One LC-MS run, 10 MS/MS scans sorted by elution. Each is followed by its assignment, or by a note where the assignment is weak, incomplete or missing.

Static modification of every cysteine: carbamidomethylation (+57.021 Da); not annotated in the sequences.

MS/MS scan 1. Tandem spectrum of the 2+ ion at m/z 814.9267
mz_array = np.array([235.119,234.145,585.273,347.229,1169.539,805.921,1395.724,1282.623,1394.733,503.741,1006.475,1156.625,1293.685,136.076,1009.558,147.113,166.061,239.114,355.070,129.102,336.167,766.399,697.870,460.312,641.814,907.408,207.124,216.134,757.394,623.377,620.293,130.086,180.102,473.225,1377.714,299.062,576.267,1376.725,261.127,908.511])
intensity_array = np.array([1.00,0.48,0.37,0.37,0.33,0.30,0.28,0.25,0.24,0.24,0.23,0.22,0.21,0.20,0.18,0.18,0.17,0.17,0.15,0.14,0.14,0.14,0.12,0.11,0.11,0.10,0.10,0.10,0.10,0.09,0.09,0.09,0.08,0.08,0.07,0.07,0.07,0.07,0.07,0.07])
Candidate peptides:
#1 PHTHFTGEVYILSK, 0.99
Formula: C76H113N19O21 | Calculated mass: 1627.8358 Da | Explained intensity: 88% | Bonds covered: 12 of 13 | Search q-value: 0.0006
Assignments:
235.119 b2
234.145 y2
585.273 b10^2
347.229 y3
1169.539 b10
805.921 p-H2O^2
1282.623 b11
1394.733 y12
503.741 b9^2
1006.475 b9
1156.625 y10
1293.685 y11
136.076 imm. Y
1009.558 y9
147.113 y1
239.114 int(HT)
129.102 y1-H2O
336.167 b3
766.399 y13^2
697.870 y12^2
460.312 y4
641.814 b11^2
907.408 b8
207.124 a2
216.134 y2-H2O
757.394 y13-H2O^2
623.377 y5
620.293 b5
130.086 y1-NH3
473.225 b4
576.267 b10-H2O^2
1376.725 y12-H2O
908.511 y8

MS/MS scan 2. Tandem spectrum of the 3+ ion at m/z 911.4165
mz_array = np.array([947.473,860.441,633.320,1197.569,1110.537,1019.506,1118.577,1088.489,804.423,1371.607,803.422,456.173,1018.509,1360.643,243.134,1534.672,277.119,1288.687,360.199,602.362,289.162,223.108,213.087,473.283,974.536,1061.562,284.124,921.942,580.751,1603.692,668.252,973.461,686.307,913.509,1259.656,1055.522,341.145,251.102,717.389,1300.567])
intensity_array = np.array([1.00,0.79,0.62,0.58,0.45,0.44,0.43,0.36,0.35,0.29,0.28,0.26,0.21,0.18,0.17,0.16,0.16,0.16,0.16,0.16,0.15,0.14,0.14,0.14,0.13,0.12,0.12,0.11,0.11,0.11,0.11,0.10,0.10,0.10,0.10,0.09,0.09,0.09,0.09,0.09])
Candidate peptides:
#1 KLEDFPQDDPDAYSYSGGLCLANR at M+1, 0.99
Formula: C118H175N31O42S | Calculated mass: 2730.2232 Da | Explained intensity: 74% | Bonds covered: 13 of 23 | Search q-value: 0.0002
Assignments:
947.473 y9
860.441 y8
633.320 b5
1197.569 y11
1110.537 y10
1088.489 b9
804.423 y7+i
1371.607 b12
803.422 y7
456.173 int(PQDD)
1360.643 y12
243.134 int(LE)
1534.672 b13
360.199 y3
289.162 y2
223.108 int(YS-CO)
213.087 int(DP)
473.283 y4
284.124 int(PDA)
1603.692 b14-H2O
668.252 int(PQDDPD)
973.461 b8
686.307 b12^2
341.145 int(PQD)
251.102 int(YS)
1300.567 b11

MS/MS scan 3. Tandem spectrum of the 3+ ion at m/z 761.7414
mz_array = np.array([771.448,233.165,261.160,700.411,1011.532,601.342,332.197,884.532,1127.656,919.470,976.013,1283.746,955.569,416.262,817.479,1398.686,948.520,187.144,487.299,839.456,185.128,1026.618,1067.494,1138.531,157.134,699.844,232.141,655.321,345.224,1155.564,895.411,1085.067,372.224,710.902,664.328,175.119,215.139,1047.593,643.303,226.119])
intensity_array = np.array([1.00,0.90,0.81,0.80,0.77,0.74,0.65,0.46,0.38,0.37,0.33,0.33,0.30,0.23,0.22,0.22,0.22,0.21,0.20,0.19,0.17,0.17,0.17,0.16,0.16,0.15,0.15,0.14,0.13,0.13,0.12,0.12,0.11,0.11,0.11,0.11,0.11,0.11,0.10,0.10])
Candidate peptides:
#1 LFALCGEAHGVTAALAVNAALGR at M+1, 0.99
Formula: C100H164N30O29S | Calculated mass: 2281.2001 Da | Explained intensity: 85% | Bonds covered: 18 of 22 | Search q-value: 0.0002
Assignments:
771.448 y8
233.165 a2
261.160 b2
700.411 y7
1011.532 y21^2
601.342 y6
332.197 b3
884.532 y9
1127.656 y12
919.470 y19^2
976.013 y20^2
1283.746 y14
955.569 y10
416.262 y4
1398.686 b14
487.299 y5
839.456 y18^2
185.128 int(AL)
157.134 int(AL-CO)
699.844 b14^2
232.141 y2
655.321 b13-H2O^2
345.224 y3
1155.564 b11
1085.067 y22^2
710.902 y15^2
664.328 b13^2
175.119 y1

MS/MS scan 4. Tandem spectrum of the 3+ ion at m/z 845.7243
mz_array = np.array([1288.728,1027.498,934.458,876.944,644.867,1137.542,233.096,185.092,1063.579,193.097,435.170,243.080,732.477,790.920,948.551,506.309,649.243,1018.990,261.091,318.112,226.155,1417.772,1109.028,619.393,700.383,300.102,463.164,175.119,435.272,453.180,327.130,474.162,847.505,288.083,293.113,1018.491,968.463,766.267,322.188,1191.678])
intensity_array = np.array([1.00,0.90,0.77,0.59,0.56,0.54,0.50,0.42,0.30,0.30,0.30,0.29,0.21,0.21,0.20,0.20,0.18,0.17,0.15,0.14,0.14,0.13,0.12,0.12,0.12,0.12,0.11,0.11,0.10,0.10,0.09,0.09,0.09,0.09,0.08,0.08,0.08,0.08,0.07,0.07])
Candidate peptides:
#1 EMGYWDGDYEPKDTDLLALFR at M+1, 0.99
Formula: C115H164N26O37S | Calculated mass: 2533.1471 Da | Explained intensity: 86% | Bonds covered: 18 of 20 | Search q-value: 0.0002
Assignments:
1288.728 y11
1027.498 y17^2
934.458 y16^2
876.944 y15^2
644.867 y11^2
1137.542 y19^2
233.096 a2
1063.579 y9
243.080 b2-H2O
732.477 y6
790.920 y13^2
948.551 y8
506.309 y4
649.243 b5-H2O
1018.990 y17-NH3^2
261.091 b2
318.112 b3
226.155 int(PK)
1417.772 y12
1109.028 y18^2
619.393 y5
700.383 y12-H2O^2
300.102 b3-H2O
463.164 b4-H2O
175.119 y1
435.272 y3
474.162 int(WDGD)
847.505 y7
288.083 int(DGD)
293.113 int(YE)
1018.491 y17-H2O^2
322.188 y2
1191.678 y10

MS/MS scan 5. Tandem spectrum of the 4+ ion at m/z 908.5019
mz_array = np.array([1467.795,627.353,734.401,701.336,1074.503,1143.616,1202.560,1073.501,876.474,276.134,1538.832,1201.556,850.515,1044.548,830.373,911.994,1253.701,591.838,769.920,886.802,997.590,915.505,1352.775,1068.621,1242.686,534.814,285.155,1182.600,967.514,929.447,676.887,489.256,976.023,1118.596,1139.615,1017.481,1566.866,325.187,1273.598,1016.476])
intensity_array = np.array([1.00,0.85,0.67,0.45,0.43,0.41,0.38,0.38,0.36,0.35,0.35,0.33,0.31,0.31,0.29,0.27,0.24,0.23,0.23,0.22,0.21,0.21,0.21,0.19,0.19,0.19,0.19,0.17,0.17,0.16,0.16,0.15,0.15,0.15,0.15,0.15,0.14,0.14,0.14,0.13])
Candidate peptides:
#1 EIGRLPALFANAVVDLQAGGVAPQVVESAAGFHVVK at M+1, 0.90
Formula: C165H265N45O47 | Calculated mass: 3628.9730 Da | Explained intensity: 69% | Bonds covered: 16 of 35 | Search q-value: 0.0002
Assignments:
1467.795 y14
627.353 b12^2
734.401 y14^2
1143.616 y11
876.474 y18^2
276.134 int(AGF)
1538.832 y15
850.515 b8
1044.548 y10
911.994 y19^2
1253.701 b12
591.838 b11^2
769.920 y15^2
997.590 b9
915.505 y9
1352.775 b13
1068.621 b10
1242.686 y12
534.814 b10^2
285.155 int(NAV)
967.514 y20-NH3^2
676.887 b13^2
976.023 y20^2
1139.615 y23^2
1566.866 b15
325.187 b6-NH3^2

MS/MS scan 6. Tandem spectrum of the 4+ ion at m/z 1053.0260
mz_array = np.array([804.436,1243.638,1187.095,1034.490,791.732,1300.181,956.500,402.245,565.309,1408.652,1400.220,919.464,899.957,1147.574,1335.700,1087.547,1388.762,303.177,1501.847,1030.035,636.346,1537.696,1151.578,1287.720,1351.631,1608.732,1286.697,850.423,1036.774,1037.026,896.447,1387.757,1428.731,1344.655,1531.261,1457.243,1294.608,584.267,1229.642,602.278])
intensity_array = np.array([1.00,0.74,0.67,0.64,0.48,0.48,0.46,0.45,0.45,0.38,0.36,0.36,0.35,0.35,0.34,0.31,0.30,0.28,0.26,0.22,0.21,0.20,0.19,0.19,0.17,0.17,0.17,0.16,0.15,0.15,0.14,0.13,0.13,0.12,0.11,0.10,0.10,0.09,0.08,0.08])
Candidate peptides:
#1 LRDLPEGDAFSDRVQVLFDQALLAEGGM[Oxidation]LDDPAAYVQR at M+2, 0.99
Formula: C184H288N50O61S | Calculated mass: 4206.0692 Da | Explained intensity: 85% | Bonds covered: 22 of 37 | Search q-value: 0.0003
Assignments:
804.436 y7
1243.638 b22^2
1187.095 b21^2
1034.490 y9
791.732 b21^3
1300.181 b23^2
956.500 b17^2
402.245 y3
565.309 y4
1408.652 y13
1400.220 b25^2
919.464 y8
899.957 b16^2
1147.574 y10
1335.700 b24^2
1087.547 b19^2
303.177 y2
1030.035 b18^2
636.346 y5
1537.696 y14
1151.578 b20^2
1351.631 y12
1608.732 y15
850.423 b15^2
896.447 b8
1428.731 b26^2
1344.655 y13-CH4SO
1457.243 b27^2
1294.608 y11

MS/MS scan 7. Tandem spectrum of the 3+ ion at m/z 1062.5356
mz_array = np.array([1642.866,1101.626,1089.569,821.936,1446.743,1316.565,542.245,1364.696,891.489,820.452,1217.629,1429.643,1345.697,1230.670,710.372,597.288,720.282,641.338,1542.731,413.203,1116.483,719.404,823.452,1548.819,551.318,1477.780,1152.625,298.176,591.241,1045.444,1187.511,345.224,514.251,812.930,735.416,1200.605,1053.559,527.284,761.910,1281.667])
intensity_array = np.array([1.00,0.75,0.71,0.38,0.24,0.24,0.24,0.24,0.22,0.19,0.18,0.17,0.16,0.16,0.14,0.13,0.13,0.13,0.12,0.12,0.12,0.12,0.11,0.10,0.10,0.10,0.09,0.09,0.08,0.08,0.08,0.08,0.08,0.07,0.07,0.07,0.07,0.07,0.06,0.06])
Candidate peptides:
#1 ADAEGFEPDLAAELIPVTDEPIATSTSVGLR at M+1, 0.99
Formula: C139H222N34O51 | Calculated mass: 3183.5823 Da | Explained intensity: 69% | Bonds covered: 16 of 30 | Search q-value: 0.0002
Assignments:
1642.866 y16
1101.626 y11
821.936 y16^2
1446.743 y14
1316.565 b13
542.245 int(PVTDE)
891.489 y9
820.452 y8
1429.643 b14
1345.697 y13
1230.670 y12
597.288 int(PDLAAE)
720.282 b7
1542.731 b15
413.203 int(PVTD)
1116.483 b11
719.404 y7
551.318 y11^2
298.176 int(PVT)
591.241 b6
1045.444 b10
1187.511 b12
345.224 y3
812.930 y16-H2O^2

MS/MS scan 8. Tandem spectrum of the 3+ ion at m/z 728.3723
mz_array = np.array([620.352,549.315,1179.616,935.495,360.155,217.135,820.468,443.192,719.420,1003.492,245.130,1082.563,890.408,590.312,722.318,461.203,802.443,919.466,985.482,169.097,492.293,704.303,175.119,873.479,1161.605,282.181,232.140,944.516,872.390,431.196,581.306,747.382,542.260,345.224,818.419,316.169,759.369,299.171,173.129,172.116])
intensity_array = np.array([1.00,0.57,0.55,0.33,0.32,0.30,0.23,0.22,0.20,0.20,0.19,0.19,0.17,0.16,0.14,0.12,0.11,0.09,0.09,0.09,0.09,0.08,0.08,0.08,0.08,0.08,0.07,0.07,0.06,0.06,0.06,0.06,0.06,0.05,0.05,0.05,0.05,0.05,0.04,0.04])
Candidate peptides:
#1 MLADFGSPALPFDTVAGFIGR at M+1, 0.99
Formula: C101H152N24O28S | Calculated mass: 2181.0929 Da | Explained intensity: 86% | Bonds covered: 16 of 20 | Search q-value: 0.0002
Assignments:
620.352 y6
549.315 y5
1179.616 y11
935.495 y9
360.155 int(PFD)
217.135 a2
820.468 y8
719.420 y7
1003.492 b10
245.130 b2
1082.563 y10
890.408 b9
590.312 y11^2
722.318 b7
461.203 int(PFDT)
985.482 b10-H2O
169.097 int(PA)
492.293 y4
704.303 b7-H2O
175.119 y1
1161.605 y11-H2O
282.181 int(PAL)
232.140 y2
872.390 b9-H2O
431.196 b4
581.306 y11-H2O^2
345.224 y3
316.169 b3

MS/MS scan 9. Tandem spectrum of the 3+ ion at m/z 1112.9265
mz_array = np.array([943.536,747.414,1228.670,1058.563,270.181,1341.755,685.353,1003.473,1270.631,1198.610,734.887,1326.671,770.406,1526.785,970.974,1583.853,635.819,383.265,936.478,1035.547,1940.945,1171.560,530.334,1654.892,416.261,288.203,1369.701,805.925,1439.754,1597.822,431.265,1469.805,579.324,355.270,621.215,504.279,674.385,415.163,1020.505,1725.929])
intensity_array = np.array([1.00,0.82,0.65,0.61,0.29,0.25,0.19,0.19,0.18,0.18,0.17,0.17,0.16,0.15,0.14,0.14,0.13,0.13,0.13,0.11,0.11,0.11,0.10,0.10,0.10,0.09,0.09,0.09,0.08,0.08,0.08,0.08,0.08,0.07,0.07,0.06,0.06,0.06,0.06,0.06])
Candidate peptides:
#1 VVALFGDDADPAVVVAAAANQLGIDPVPAYQLR at M+1, 0.99
Formula: C151H239N39O46 | Calculated mass: 3334.7561 Da | Explained intensity: 70% | Bonds covered: 19 of 32 | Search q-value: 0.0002
Assignments:
943.536 y8
747.414 y6
1228.670 y11
1058.563 y9
270.181 b3
1341.755 y12
1003.473 b10
1270.631 b13
1583.853 y14
383.265 b4
1171.560 b12
530.334 b5
1654.892 y15
416.261 y3
288.203 y2
1369.701 b14
431.265 int(VALF)
1469.805 y13
579.324 y4
355.270 a4
1725.929 y16

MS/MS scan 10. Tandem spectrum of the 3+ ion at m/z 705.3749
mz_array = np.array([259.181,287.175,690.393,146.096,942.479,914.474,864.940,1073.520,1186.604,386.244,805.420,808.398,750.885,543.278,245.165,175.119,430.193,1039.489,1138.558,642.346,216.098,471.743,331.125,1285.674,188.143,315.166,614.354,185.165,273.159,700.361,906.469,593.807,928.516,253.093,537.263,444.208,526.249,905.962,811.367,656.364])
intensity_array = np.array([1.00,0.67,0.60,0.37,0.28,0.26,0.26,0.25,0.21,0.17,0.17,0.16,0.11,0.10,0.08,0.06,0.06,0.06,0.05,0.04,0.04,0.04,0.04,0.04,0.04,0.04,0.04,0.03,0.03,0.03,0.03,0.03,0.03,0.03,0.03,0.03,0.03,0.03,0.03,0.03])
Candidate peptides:
#1 [Delta:H(2)C(2)]-LFVLDTNVLMHDPASLFR, 0.80
#2 another sequence or form, 0.20
Assignments:
259.181 a2
287.175 b2
690.393 y6
942.479 y8
914.474 y16^2
864.940 y15^2
1073.520 y9
1186.604 y10
386.244 b3
805.420 y7
808.398 y14^2
750.885 y13^2
175.119 y1
430.193 int(DTNV)
216.098 int(TN)
471.743 y8^2
331.125 int(DTN)
1285.674 y11
315.166 int(TNV)
614.354 b5
700.361 y12^2
906.469 y16-NH3^2+i
593.807 y10^2
928.516 b8
253.093 int(HD)
537.263 y9^2
444.208 int(LDTN)
905.962 y16-NH3^2

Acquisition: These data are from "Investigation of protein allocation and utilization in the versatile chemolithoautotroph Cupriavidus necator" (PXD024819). Species sampled: Cupriavidus necator H16. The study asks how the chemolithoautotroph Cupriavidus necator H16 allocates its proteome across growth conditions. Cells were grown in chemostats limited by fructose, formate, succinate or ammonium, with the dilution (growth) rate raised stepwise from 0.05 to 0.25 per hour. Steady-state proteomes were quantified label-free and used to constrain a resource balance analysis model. Sample conditions: strain: H16 (DSM 428); genome: GCA_000009285.2; material: whole cells; setting: chemostat steady state; medium: minimal medium, ammonium limitation (fructose carbon source); dilution rate: 0.25 per hour. Protein cleavage by trypsin. Instrument used: Q Exactive HF. Fragmentation used: HCD.